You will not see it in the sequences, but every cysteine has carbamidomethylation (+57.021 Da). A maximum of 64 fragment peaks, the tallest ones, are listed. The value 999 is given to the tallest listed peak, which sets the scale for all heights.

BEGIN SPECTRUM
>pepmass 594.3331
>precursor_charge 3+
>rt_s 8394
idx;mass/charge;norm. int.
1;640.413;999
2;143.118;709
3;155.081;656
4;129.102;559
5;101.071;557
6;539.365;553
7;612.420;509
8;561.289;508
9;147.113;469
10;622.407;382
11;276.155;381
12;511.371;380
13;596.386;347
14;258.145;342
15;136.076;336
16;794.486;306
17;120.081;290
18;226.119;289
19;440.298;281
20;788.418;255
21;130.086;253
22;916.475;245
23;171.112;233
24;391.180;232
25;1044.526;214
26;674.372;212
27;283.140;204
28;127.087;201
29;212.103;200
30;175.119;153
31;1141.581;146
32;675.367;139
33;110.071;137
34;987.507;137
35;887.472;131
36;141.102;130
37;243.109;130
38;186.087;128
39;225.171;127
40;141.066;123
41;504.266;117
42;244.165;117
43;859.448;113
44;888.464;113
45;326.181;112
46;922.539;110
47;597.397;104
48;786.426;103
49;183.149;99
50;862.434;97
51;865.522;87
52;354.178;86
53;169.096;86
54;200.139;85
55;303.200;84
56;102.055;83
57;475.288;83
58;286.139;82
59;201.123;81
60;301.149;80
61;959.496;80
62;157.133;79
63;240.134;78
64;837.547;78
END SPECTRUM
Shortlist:
1. RILGVTPGAGANLGLDEK (very strong)
Molecular formula: C77H133N23O25
Monoisotopic mass: 1779.9843 Da
Precursor error: -3.8 ppm
Share of listed intensity explained: 72%
Observed mass: 1779.977 Da
Order taken from the database: R1-G4
Identified fragments:
640.41,b6+
143.12,internal LG-CO
155.08,internal PG
129.10,y1-H2O+
539.37,b5+
612.42,a6+
561.29,y5+
147.11,y1+
622.41,b6-H2O+
276.16,y2+
511.37,a5+
258.15,y2-H2O+
794.49,b8+
226.12,internal PGA
440.30,b4+
788.42,y7+
130.09,y1-NH3+
916.48,y9+
171.11,internal LG
391.18,y3+
1044.53,y11+
674.37,y6+
283.14,internal PGAG
127.09,b2-NH3++
1141.58,y12+
987.51,y10+
243.11,internal GAN
186.09,internal AN
504.27,y4+
859.45,y8+
922.54,b10+
865.52,b9+
354.18,internal PGAGA
102.06,Imm-E
286.14,internal GLD
201.12,internal VT

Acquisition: Species of origin: Bordetella bronchiseptica. Experimental condition: material: cells; medium: Stainer-Scholte medium. Proteins were proteolysed with trypsin. Instrument | Q Exactive.